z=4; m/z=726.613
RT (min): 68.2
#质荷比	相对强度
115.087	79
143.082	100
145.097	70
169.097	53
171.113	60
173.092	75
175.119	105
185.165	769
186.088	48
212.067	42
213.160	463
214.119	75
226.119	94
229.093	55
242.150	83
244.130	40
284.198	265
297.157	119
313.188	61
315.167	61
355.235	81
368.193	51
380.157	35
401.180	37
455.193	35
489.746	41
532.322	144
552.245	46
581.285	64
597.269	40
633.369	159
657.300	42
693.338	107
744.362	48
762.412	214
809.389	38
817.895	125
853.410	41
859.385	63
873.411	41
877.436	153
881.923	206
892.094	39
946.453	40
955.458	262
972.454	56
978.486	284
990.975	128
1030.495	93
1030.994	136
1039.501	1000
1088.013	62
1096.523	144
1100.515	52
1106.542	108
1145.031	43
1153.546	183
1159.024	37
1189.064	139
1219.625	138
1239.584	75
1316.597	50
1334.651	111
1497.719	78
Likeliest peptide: IVAAATANNPAFGAHYDLQTDETGATKR, probability 99%
PTMs: none; Molecular formula: C125H195N37O43; Explained intensity: 90%; Bonds covered: 23 of 27; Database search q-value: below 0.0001; Precursor neutral mass: 2902.423 Da; Order not fixed by the main ion series: I1-V2, G24-K27
Peaks accounted for: 115.087 [internal AA-CO] | 143.082 [internal AA] | 145.097 [internal AT-CO] | 169.097 [internal PA] | 171.113 [internal VA] | 173.092 [internal AT] | 175.119 [y_1] | 185.165 [a_2] | 186.088 [internal AN] | 213.160 [b_2] | 214.119 [internal AAA] | 226.119 [internal AAT-H2O] | 229.093 [internal NN] | 242.150 [internal LQ] | 244.130 [internal AAT] | 284.198 [b_3] | 313.188 [internal VAAA] | 315.167 [internal AAAT] | 355.235 [b_4] | 401.180 [internal TANN] | 489.746 [y_9(2+)] | 532.322 [y_5] | 581.285 [internal PAFGAH] | 633.369 [y_6] | 693.338 [y_19(3+)] | 762.412 [y_7] | 817.895 [y_14(2+)] | 853.410 [y_15(2+)] | 873.411 [y_16-NH3(2+)] | 877.436 [y_8] | 881.923 [y_16(2+)] | 946.453 [y_17-H2O(2+)] | 955.458 [y_17(2+)] | 978.486 [y_9] | 990.975 [y_18(2+)] | 1030.495 [y_19-H2O(2+)] | 1030.994 [y_19-NH3(2+)] | 1039.501 [y_19(2+)] | 1088.013 [y_20-NH3(2+)] | 1096.523 [y_20(2+)] | 1106.542 [y_10] | 1145.031 [y_21-NH3(2+)] | 1153.546 [y_21(2+)] | 1189.064 [y_22(2+)] | 1219.625 [y_11] | 1239.584 [y_23(2+)] | 1334.651 [y_12] | 1497.719 [y_13]

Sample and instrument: Organism(s): Mycobacterium tuberculosis H37Rv. The sample was digested using trypsin. The experiment used Orbitrap Eclipse as its mass spectrometer.